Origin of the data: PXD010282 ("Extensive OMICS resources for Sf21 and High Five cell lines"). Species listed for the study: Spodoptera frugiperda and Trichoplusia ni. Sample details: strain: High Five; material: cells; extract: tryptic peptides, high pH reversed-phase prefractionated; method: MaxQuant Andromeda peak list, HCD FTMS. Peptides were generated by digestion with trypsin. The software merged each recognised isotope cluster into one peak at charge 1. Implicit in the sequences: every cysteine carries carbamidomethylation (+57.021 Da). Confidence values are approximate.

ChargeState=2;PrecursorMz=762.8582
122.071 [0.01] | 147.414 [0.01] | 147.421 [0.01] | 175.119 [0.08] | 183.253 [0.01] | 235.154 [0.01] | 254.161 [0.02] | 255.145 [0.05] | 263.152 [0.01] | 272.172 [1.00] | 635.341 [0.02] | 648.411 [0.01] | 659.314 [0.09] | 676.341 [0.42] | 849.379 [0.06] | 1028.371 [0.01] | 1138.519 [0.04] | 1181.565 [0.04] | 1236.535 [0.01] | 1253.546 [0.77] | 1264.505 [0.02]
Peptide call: RVGTFDPYSDDPR
Match confidence: 90%
Theoretical neutral mass: 1523.7005 Da
Mass error: +0.9 ppm
Matched intensity: 93%
Cleavages seen: 4 of 12
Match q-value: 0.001
Order not fixed by the main ion series: R1-D6, P7-D10
Labelled peaks: 272.172 is y2, 1253.546 is b11, 676.341 is b6, 659.314 is b6-NH3, 175.119 is y1, 849.379 is y7, 255.145 is y2-NH3, 1138.519 is b10, 254.161 is y2-H2O